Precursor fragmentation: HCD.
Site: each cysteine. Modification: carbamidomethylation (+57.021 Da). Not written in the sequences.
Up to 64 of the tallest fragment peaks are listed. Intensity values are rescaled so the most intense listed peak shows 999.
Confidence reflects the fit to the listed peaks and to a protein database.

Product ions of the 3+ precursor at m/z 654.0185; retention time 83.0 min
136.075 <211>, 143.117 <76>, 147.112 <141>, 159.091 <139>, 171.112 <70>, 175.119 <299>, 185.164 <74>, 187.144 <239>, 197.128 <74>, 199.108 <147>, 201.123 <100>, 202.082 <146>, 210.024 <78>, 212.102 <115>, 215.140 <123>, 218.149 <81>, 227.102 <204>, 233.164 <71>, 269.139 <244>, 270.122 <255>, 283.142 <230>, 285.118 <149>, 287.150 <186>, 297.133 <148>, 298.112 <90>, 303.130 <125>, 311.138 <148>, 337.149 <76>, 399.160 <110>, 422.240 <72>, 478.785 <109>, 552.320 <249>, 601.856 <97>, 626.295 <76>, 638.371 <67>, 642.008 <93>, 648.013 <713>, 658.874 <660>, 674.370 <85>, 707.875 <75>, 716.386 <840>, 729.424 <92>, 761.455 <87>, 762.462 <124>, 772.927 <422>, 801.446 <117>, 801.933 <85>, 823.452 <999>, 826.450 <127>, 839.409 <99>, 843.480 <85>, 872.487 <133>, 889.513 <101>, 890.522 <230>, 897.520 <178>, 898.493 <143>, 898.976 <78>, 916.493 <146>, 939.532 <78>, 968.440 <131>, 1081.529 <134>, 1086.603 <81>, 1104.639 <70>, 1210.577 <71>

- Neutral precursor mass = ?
  Neutral mass: 1959.034 Da; formula: (m/z − 1.00728) × 3.

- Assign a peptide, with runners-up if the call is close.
  QWTLDNVFLSTPNLRR, probability 99%

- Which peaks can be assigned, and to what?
  y14^2 823.452
y12^2 716.386
p-18^3 648.013
y11^2 658.874
y13^2 772.927
y1 175.119
y9^2 552.320
internal TL-28 187.144
a2 287.150
b2-18 297.133
internal TP 199.108
y15^2 916.493
immonium W 159.091
y7-17 826.450
internal TL 215.140
internal PN 212.102
y8^2 478.785
internal LS 201.123
b7-18 839.409
y10^2 601.856
y7 843.480
y9-17 1086.603
y8-17 939.532
b5-18 626.295
y12-17^2 707.875
internal TL-18 197.128
y7^2 422.240
internal TP-28 171.112
y5-17 638.371